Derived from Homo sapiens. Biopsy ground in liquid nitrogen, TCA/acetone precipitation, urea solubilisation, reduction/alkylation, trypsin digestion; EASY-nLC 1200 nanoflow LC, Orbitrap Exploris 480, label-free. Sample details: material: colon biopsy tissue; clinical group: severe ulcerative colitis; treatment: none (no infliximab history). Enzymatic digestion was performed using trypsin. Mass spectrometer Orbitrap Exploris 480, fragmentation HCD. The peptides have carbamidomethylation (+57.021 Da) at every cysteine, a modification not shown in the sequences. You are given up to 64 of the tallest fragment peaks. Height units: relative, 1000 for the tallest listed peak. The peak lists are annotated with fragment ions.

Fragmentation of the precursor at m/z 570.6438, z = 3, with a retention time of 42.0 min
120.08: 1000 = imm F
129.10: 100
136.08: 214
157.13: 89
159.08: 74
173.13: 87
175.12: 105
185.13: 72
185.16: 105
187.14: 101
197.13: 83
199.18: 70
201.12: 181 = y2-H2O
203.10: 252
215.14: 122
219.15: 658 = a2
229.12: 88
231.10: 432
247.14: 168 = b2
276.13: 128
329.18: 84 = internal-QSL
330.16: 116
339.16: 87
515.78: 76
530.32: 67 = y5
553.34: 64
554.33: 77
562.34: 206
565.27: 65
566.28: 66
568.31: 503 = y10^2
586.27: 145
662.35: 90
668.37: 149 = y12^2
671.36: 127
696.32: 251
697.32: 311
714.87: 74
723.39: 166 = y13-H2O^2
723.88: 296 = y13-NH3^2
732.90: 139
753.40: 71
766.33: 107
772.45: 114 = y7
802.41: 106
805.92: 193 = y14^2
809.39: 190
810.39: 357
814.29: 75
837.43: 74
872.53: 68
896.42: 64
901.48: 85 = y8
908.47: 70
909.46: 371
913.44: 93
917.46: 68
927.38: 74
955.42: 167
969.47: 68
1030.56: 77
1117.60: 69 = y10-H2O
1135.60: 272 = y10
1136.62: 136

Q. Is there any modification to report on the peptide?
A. No modification to report.

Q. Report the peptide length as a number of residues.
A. It contains 15 residues.

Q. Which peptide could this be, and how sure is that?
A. VFQSLPHENKPLTLS
Confidence: 0.99

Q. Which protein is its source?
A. Cystatin-B (CSTB, P04080), residues 69 to 83.

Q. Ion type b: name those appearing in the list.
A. b2.

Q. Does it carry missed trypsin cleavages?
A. No site was missed.

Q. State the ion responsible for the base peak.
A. The peak at m/z 120.08 is assigned to imm F, which represents the immonium ion of phenylalanine.